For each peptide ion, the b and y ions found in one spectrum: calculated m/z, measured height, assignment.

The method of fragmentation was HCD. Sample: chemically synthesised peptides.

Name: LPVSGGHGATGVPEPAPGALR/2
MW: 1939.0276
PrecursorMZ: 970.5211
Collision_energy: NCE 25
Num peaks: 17
513.3143 26 y5+
648.3464 24 b7+
681.4042 36 y7+
715.3810 13 y15++
776.4050 26 b9+
815.9185 65 y18++
865.4526 13 y19++
907.4996 100 y9+
913.9790 30 y20++
934.4741 12 b11+
1033.5425 96 b12+
1063.5895 7 y11+
1164.6372 25 y12+
1259.6378 32 b14+
1292.6957 33 y14+
1427.7278 15 b16+
1765.9232 10 b20+

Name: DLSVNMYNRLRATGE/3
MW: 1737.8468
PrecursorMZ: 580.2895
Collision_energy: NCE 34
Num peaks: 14
148.0604 35 y1+
205.0819 2 y2+
229.1183 20 b2+
316.1503 4 b3+
458.7516 1 y8++
540.2833 5 y9++
605.8035 5 y10++
646.3519 3 y6+
662.8250 28 y11++
712.3592 19 y12++
717.3695 3 b12++
755.8752 100 y13++
796.4041 3 b14++
916.4959 2 y8+

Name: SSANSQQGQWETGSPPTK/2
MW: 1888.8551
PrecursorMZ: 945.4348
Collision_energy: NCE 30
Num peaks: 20
147.1128 2 y1+
175.0713 4 b2+
248.1605 2 y2+
345.2133 10 y3+
360.1514 8 b4+
442.2660 100 y4+
447.1834 8 b5+
529.2980 7 y5+
575.2420 5 b6+
586.3195 15 y6+
687.3672 20 y7+
703.3005 4 b7+
816.4098 16 y8+
888.3806 3 b9+
1002.4891 20 y9+
1130.5476 2 y10+
1187.5691 32 y11+
1315.6277 13 y12+
1443.6863 3 y13+
1530.7183 3 y14+

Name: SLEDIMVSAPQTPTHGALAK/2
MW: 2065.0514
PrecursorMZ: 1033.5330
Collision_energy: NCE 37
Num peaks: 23
147.1128 5 y1+
201.1234 92 b2+
218.1499 9 y2+
330.1660 27 b3+
331.2340 6 y3+
402.2711 5 y4+
445.1929 100 b4+
459.2926 25 y5+
512.2827 12 y10++
558.2770 24 b5+
560.8091 4 y11++
596.3515 34 y6+
689.3174 12 b6+
697.3992 5 y7+
788.3859 2 b7+
794.4519 78 y8+
895.4996 21 y9+
1023.5582 3 y10+
1120.6110 76 y11+
1191.6481 15 y12+
1278.6801 37 y13+
1377.7485 15 y14+
1508.7889 9 y15+

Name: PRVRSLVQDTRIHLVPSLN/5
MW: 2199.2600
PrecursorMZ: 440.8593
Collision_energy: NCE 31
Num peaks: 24
133.0608 42 y1+
246.1448 1 y2+
254.1611 1 b2+
255.1690 1 b4++
298.6850 1 b5++
350.2136 1 y9+++
355.2270 1 b6++
404.7612 1 b7++
436.9214 1 b11+++
468.7905 1 b8++
474.6160 1 b12+++
520.3024 50 b13+++
526.3040 29 b9++
557.9970 56 b14+++
591.0198 100 b15+++
596.3627 1 b5+
623.3707 11 b16+++
642.3821 4 y6+
652.3814 41 b17+++
654.8784 1 b11++
711.4204 1 b12++
779.9499 2 b13++
836.4919 2 b14++
886.0261 3 b15++

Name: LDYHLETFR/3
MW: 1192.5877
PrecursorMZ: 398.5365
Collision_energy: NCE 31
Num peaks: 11
175.1190 20 y1+
229.1183 5 b2+
322.1874 8 y2+
401.7140 80 y6++
423.2350 36 y3+
483.2456 13 y7++
529.2405 8 b4+
540.7591 23 y8++
552.2776 65 y4+
665.3617 100 y5+
802.4206 26 y6+

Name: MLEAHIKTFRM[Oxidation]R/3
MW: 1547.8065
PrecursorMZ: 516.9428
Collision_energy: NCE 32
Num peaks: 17
175.1190 7 y1+
245.1318 25 b2+
322.1544 2 y2+
363.6894 1 y5++
374.1744 8 b3+
427.7369 6 y6++
484.2789 11 y7++
552.8084 22 y8++
582.2704 2 b5+
588.3270 41 y9++
614.3370 1 b10++
652.8483 100 y10++
695.3545 1 b6+
709.3903 55 y11++
726.3716 2 y5+
854.4665 1 y6+
967.5506 1 y7+

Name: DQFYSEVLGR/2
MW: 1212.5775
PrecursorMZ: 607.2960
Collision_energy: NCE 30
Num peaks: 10
175.1190 10 y1+
232.1404 14 y2+
244.0928 100 b2+
345.2245 10 y3+
391.1612 23 b3+
444.2929 11 y4+
573.3355 12 y5+
660.3675 70 y6+
823.4308 71 y7+
970.4993 79 y8+

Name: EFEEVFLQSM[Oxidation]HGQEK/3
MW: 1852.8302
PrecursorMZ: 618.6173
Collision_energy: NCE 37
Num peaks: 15
147.1128 25 y1+
276.1554 11 y2+
277.1183 33 b2+
299.6508 8 y5++
406.1609 10 b3+
461.2354 87 y4+
480.7138 10 y8++
537.2559 59 y9++
598.2944 91 y5+
610.7900 58 y10++
745.3298 11 y6+
832.3618 100 y7+
960.4203 40 y8+
1073.5044 42 y9+
1220.5729 15 y10+

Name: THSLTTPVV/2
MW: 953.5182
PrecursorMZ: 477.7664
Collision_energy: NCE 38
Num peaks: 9
118.0863 100 y1+
217.1547 8 y2+
239.1139 83 b2+
314.2074 16 y3+
326.1459 48 b3+
439.2299 27 b4+
540.2776 17 b5+
641.3253 45 b6+
738.3781 12 b7+

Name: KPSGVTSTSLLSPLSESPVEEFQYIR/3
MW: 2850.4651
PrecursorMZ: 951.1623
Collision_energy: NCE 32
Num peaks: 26
157.0972 4 b3++
175.1190 35 y1+
226.1550 8 b2+
235.1421 4 b5++
288.2030 7 y2+
313.1870 5 b3+
451.2664 12 y3+
469.2769 5 b5+
579.3250 10 y4+
579.8219 10 b12++
590.8035 18 y9++
628.3483 7 b13++
726.3933 15 y5+
845.4363 15 b9+
847.4252 12 y14++
855.4359 25 y6+
958.5204 21 b10+
984.4785 26 y7+
1071.6045 24 b11+
1083.5470 14 y8+
1158.6365 43 b12+
1180.5997 100 y9+
1267.6317 48 y10+
1396.6743 14 y11+
1483.7063 20 y12+
1693.8431 10 y14+